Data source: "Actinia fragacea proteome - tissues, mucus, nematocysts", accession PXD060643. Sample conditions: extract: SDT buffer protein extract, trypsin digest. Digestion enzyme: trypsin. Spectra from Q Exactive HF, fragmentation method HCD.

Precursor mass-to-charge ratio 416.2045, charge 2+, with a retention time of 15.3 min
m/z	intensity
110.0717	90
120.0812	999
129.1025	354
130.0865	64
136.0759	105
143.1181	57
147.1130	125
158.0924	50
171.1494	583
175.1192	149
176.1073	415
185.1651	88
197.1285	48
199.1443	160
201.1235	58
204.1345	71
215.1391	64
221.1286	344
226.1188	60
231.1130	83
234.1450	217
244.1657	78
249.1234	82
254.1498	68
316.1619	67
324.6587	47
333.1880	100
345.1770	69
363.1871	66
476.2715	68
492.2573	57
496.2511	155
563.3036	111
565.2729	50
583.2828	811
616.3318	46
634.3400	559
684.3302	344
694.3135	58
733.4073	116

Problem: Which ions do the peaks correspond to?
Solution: 175.1192 = y1, 333.1880 = y3, 496.2511 = y4, 583.2828 = y5, 684.3302 = y6, 249.1234 = b2, 158.0924 = y1-17, 316.1619 = y3-17, 565.2729 = y5-18, 231.1130 = b2-18, 221.1286 = a2, 120.0812 = imm(F), 136.0759 = imm(Y)

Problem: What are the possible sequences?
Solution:
  FTSYTGR (0.99)

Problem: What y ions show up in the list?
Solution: y1, y3, y4, y5 and y6.

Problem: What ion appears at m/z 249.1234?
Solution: m/z 249.1234 = b2; the first 2 residues (FT), charge 1+.

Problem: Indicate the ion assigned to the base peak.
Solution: You are looking at imm(F) at m/z 120.0812, which corresponds to the immonium ion of phenylalanine.

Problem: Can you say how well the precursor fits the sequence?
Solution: The calculated m/z is 416.2034, so the error is +2.6 ppm.